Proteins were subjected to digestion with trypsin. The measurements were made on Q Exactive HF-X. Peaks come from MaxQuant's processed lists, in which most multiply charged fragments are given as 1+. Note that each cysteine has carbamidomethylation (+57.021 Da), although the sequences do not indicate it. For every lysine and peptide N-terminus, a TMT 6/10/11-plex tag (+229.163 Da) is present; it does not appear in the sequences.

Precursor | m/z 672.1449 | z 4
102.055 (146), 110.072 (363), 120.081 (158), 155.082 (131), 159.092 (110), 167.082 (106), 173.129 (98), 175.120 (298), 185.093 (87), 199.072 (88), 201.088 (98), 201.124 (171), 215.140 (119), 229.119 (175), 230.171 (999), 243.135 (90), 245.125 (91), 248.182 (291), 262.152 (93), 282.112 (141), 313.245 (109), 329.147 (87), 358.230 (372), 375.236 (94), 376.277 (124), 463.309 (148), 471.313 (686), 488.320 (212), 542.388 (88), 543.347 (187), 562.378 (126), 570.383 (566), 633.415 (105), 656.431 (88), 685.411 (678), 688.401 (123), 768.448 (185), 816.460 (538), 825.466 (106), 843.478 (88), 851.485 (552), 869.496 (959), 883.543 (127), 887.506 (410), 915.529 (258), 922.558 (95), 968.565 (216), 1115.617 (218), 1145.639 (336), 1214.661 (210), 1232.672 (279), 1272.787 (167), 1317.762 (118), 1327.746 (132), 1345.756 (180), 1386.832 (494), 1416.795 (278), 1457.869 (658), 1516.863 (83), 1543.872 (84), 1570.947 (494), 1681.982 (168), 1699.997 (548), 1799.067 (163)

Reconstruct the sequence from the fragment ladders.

A neutral mass of 2684.550 Da follows from the precursor at m/z 672.1449 with charge 4+.

The y series is read from the C-terminus and starts from water plus a proton (19.018):
y1 175.120: +156.102 = R
y2 262.152: +87.032 = S
y3 375.236: +113.084 = L/I
y4 488.320: +113.084 = L/I
y6 688.401: +200.081 = a gap (could be A + E, in either order)
y ion 816.460: +128.059 = a gap (could be Q, or A + G, in either order)
y ion 915.529: +99.069 = V
y ion 1272.787: +357.258 = K(+229.16)
y ion 1386.832: +114.045 = N
y ion 1457.869: +71.037 = A
y ion 1570.947: +113.078 = L/I
y ion 1699.997: +129.050 = E
y ion 1799.067: +99.070 = V
MH+ exceeds the last y ion by 886.49, corresponding to an unresolved gap

b series, read from the N-terminus, beginning at a proton (1.007):
b1 358.230: +357.223 = Q with the terminal +229.16
b2 471.313: +113.083 = L/I
b3 570.383: +99.070 = V
b4 685.411: +115.028 = D
b6 887.506: +202.095 = a gap (could be A + M, or T + T, in either order)
b8 1115.617: +228.111 = a gap (could be D + L/I, or E + V, or M + P, in either order)

Partial sequence: QLVD[202.095 Da]VELANKV[128.059 Da][200.081 Da]LLSR. L stands for leucine or isoleucine, which have the same mass.

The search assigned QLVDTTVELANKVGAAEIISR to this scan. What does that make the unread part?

TT weighs 202.095, for the gap of 202.095.
GA weighs 128.059, for the gap of 128.059.
AE weighs 200.080, for the gap of 200.081.
The peptide's calculated mass is 2684.548 Da.

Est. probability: 0.99
Fragment annotation: 102.06 (immonium E); 173.13 (int TV-28); 175.12 (y1); 201.09 (int AE); 201.12 (int TV); 215.14 (int EL-28); 229.12 (int VE); 230.17 (tag ion); 243.14 (int EL); 245.13 (y2-17); 262.15 (y2); 329.15 (int GAAE); 358.23 (b1); 375.24 (y3); 471.31 (b2); 488.32 (y4); 542.39 (a3); 543.35 (int ANK); 570.38 (b3); 656.43 (int LANK); 685.41 (b4); 688.40 (y6); 768.45 (b5-18); 816.46 (y8); 869.50 (b6-18); 887.51 (b6); 915.53 (y9); 968.57 (b7-18); 1115.62 (b8); 1272.79 (y10); 1386.83 (y11); 1457.87 (y12); 1570.95 (y13); 1681.98 (y14-18); 1700.00 (y14); 1799.07 (y15)